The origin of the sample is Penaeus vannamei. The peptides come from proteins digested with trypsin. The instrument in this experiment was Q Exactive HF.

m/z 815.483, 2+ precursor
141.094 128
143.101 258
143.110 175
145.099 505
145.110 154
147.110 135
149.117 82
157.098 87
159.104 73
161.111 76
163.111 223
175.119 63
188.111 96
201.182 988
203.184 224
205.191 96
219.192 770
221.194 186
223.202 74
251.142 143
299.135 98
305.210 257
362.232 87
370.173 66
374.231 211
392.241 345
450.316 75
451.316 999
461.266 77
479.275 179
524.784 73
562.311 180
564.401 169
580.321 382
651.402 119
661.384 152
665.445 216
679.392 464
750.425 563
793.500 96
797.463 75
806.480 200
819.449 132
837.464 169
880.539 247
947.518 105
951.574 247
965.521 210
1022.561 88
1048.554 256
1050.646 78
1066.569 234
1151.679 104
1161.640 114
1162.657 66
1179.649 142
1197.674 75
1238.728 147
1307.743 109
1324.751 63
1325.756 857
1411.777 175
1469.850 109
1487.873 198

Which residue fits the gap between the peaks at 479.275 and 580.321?
Difference 101.046, in line with threonine (T) (residue mass 101.048).

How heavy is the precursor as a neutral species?
1628.951 Da, where the mass equals 2 times (m/z − 1.00728).

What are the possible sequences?
  [iTRAQ8plex]-SSTVASQTIK[iTRAQ8plex] (99%)

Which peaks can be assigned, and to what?
mz,ion
451.32,y1
750.43,b5
679.39,b4
580.32,b3
392.24,b1
305.21,whole tag
1048.55,b8-18
880.54,y5
951.57,y6
1066.57,b8
665.45,y3
965.52,b7
806.48,prec-18^2+
562.31,b3-18
479.28,b2
837.46,b6
564.40,y2
661.38,b4-18
1238.73,y9
1179.65,b9
819.45,b6-18
1161.64,b9-18
947.52,b7-18
1151.68,y8
793.50,y4
1050.65,y7
461.27,b2-18

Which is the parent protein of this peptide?
Basement membrane-specific heparan sulfate proteoglycan core protein (C7M84_024880, A0A3R7MHL2), residues 431 to 440.

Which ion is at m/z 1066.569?
m/z 1066.569 is labelled b8, which refers to the first 8 residues (SSTVASQT), charge 1+.

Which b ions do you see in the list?
b1, b2, b3, b4, b5, b6, b7, b8 and b9.

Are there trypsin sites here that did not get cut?
The peptide contains none.